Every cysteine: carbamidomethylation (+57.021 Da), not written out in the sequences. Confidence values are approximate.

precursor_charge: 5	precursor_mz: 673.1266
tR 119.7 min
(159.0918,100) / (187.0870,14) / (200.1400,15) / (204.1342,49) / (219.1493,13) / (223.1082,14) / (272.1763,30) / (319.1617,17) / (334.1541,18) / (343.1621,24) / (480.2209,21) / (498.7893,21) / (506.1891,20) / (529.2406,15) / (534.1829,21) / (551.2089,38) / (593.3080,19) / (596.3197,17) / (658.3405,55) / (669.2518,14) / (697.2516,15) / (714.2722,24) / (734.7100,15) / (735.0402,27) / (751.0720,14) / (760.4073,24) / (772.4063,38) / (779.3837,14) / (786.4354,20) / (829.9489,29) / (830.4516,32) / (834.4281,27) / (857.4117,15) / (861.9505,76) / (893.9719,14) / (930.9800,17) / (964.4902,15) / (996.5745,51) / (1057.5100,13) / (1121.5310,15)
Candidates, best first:
- YSGNEYFWINDLHPTM[Oxidation]LMHPIKPELDGK [0.45]
- YSGNEYFWINDLHPTMLM[Oxidation]HPIKPELDGK [0.45]
Protein: Methyl-accepting chemotaxis protein (Bd3092, Q6MIQ9) | Protein positions: 91-118 | Precursor neutral mass: 3360.597 Da
Fragment assignments for the first candidate: y2+ 204.1342, y3+ 319.1617, y6+ 658.3405, y7+ 786.4354, y9+ 996.5745, y9++ 498.7893, y15++ 861.9505, y19+++ 734.7100, y20+++ 772.4063, y21+++ 834.4281, b5+ 551.2089, b6+ 714.2722, y15-CH4SO++ 829.9489, b5-NH3+ 534.1829, b6-NH3+ 697.2516, a2+ 223.1082, internal FW 334.1541, internal IND 343.1621, internal NDLH 480.2209, internal WIND 529.2406, imm W 159.0918, y19+++ iso1 735.0402, y15-CH4SO++ iso1 830.4516

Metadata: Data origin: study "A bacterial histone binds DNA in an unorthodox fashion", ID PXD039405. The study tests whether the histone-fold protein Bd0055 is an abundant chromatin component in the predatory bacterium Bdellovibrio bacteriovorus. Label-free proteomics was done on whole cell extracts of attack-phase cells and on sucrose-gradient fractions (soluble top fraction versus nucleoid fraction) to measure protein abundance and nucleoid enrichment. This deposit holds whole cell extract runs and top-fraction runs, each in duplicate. Recorded for this sample: organism: Bdellovibrio bacteriovorus; material: cells; extract: whole cell extract; method: Q Exactive, HCD, 120 min gradient. Proteolytic enzyme: trypsin. How were the ions fragmented? By HCD.